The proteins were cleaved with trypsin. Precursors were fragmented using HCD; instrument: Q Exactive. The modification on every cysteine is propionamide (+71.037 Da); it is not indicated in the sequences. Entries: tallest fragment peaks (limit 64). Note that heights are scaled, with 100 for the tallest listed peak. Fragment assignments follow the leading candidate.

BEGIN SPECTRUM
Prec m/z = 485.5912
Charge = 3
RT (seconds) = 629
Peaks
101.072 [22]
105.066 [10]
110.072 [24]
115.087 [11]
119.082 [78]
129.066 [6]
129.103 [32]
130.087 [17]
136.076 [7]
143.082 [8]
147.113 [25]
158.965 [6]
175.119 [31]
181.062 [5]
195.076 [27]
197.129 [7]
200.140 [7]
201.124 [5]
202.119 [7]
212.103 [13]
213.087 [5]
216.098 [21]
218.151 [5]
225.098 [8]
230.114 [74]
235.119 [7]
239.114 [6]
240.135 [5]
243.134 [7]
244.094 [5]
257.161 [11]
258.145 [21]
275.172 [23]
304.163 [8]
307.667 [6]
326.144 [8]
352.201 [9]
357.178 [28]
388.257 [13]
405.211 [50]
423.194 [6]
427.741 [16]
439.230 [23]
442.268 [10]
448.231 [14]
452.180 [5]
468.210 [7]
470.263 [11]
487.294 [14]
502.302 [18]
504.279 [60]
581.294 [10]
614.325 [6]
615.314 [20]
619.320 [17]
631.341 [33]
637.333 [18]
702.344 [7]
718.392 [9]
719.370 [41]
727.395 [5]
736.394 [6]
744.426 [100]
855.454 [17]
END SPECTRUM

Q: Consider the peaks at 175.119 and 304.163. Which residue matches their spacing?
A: It works out to 129.044, which fits glutamate (E) (residue mass 129.043).

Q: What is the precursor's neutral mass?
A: In daltons, 1453.752, from (m/z − 1.00728) × 3.

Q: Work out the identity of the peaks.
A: y1 = 175.119 | y2 = 304.163 | y3 = 405.211 | y4 = 504.279 | y6 = 719.370 | b3 = 352.201 | b4 = 439.230 | b6 = 637.333 | b7 = 736.394 | y5-H2O = 614.325 | y5-NH3 = 615.314 | y5-H2O++ = 307.667 | y6-NH3 = 702.344 | b2-H2O = 197.129 | b6-H2O = 619.320 | b7-H2O = 718.392 | immonium Q = 101.072 | immonium H = 110.072

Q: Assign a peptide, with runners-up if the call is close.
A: ITHSPTVSQVTER, 99%

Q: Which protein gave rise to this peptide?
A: Ankyrin-1 (ANK1, P16157), residues 1683 to 1695.

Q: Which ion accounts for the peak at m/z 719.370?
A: The annotation at m/z 719.370 is y6, which stands for the last 6 residues (SQVTER), charge 1+.

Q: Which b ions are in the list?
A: b3, b4, b6 and b7.

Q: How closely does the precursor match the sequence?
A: Using the theoretical m/z of 485.5914, one obtains an error of -0.5 ppm.